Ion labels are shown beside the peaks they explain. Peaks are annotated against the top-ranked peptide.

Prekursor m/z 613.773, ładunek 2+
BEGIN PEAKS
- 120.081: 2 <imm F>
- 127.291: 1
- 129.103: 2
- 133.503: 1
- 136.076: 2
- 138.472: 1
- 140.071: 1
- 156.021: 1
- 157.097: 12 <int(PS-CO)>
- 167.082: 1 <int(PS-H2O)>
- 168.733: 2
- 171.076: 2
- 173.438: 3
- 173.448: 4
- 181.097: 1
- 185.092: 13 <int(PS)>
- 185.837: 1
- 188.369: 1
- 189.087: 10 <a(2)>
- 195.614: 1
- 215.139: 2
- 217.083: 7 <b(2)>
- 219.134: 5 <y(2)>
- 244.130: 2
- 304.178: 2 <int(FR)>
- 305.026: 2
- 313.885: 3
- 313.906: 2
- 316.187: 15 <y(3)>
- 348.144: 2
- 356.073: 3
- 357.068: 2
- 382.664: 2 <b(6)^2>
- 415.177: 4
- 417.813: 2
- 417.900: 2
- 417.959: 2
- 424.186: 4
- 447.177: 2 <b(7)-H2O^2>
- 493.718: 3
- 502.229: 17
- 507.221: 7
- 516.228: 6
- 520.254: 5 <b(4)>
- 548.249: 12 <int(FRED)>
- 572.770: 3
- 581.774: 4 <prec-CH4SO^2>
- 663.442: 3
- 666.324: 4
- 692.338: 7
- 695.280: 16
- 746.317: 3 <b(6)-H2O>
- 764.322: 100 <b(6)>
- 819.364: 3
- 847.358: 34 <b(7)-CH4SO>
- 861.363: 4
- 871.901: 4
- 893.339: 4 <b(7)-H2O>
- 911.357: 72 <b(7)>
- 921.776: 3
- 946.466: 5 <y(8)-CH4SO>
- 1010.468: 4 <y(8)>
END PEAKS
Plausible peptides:
* SEFREDM(+15.99)PSI, confident
Modifications: oxidation on M7
Calculated monoisotopic mass: 1225.5285 Da
Share of listed intensity explained: 70%
Order taken from the database: S1-E2, F3-R4, E5-D6, S9-I10

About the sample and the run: The analysed material came from Homo sapiens. Undigested sample; no protease applied. The instrument used was Orbitrap Fusion.